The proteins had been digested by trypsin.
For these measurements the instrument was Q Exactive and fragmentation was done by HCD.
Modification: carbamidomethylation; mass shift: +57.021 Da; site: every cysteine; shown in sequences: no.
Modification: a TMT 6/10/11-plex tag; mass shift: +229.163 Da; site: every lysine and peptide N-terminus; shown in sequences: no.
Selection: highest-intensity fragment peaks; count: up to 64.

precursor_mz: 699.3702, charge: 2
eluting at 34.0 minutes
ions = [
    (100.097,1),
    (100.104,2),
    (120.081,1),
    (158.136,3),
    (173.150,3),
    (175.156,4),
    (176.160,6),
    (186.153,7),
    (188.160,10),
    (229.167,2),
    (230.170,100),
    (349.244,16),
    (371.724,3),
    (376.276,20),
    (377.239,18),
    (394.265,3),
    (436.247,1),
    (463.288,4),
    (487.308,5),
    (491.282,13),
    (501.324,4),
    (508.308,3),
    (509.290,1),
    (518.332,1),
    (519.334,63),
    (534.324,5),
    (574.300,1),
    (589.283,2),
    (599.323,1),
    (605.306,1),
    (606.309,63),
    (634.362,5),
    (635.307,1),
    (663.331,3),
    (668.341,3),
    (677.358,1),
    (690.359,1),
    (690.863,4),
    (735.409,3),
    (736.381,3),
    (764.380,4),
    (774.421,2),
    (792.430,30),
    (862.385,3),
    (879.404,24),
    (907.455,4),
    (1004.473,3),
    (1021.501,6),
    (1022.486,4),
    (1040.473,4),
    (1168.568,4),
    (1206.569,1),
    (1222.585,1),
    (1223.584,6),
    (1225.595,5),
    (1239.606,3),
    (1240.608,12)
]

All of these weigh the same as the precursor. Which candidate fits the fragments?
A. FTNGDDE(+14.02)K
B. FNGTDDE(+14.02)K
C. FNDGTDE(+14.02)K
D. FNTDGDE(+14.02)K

(C)
Count the b and y ions that match: 7 for A, 9 for B, 13 for C and 9 for D.

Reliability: good
Labelled peaks: [(376.28, "y1 +K"), (519.33, "y2 +E(+14.02)"), (634.36, "y3 +D"), (735.41, "y4 +T"), (792.43, "y5 +G"), (907.46, "y6 +D"), (1021.50, "y7 +N"), (377.24, "b1 +F"), (491.28, "b2 +N"), (606.31, "b3 +D"), (663.33, "b4 +G"), (764.38, "b5 +T"), (879.40, "b6 +D"), (501.32, "y2-H2O"), (774.42, "y5-H2O"), (1004.47, "y7-NH3"), (589.28, "b3-NH3"), (862.39, "b6-NH3"), (349.24, "a1"), (463.29, "a2"), (736.38, "a5"), (690.36, "parent-H2O²⁺"), (690.86, "parent-NH3²⁺"), (120.08, "imm. F"), (230.17, "cleaved tag")]